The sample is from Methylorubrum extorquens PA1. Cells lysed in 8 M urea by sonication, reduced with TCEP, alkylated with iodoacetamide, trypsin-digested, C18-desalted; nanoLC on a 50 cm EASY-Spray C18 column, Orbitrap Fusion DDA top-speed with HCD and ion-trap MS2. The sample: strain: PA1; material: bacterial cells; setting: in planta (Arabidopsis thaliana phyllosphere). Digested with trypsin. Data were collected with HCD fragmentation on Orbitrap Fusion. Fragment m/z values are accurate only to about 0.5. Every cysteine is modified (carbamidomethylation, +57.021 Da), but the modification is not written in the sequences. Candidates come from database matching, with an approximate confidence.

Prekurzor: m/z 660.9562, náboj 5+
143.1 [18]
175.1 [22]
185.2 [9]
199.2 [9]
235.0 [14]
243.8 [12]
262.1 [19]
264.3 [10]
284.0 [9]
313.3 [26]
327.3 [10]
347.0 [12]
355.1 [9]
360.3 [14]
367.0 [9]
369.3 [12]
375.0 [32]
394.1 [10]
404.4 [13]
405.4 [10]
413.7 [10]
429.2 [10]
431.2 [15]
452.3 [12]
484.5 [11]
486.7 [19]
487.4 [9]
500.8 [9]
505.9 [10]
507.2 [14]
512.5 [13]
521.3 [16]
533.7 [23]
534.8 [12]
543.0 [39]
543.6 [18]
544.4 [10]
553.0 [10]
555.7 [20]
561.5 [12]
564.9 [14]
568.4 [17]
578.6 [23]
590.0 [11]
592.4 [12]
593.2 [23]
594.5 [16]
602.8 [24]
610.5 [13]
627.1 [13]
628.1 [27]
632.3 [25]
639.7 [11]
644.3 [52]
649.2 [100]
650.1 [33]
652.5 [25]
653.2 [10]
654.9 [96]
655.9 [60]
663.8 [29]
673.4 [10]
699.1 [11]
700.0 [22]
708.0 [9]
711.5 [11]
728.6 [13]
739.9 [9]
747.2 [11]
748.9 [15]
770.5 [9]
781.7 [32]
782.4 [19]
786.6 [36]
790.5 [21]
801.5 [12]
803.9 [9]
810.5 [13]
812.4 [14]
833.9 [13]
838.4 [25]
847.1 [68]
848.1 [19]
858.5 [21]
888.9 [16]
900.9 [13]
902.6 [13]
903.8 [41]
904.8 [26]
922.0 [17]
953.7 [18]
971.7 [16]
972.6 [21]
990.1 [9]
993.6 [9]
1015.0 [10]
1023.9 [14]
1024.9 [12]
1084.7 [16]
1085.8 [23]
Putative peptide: M[+15.9949]NIPVFHDDQHGTAIIVAAAVLNALELAGKR 0.99
Mods: oxidation on M1 | Elemental formula: C146H238N42O43S | Calculated monoisotopic mass: 3299.7449 Da | Explained intensity: 18% | Protein: NAD-dependent malic enzyme (dme, A0A1S1P810) | Location: 158-188 | Taxon: Methylorubrum extorquens | Precursor neutral mass: 3299.745 Da | Order taken from the database: M1-N2, P4-A14, V17-V21, N23-A24, E26-L27, G29-K30
Fragment annotation: 175.1 is y(1), 360.3 is y(3), 431.2 is y(4), 673.4 is y(6), 786.6 is y(7), 971.7 is y(9), 1084.7 is y(10), 543.0 is y(10)^2, 262.1 is b(2), 375.0 is b(3), 790.5 is b(14)^2, 847.1 is b(15)^2, 903.8 is b(16)^2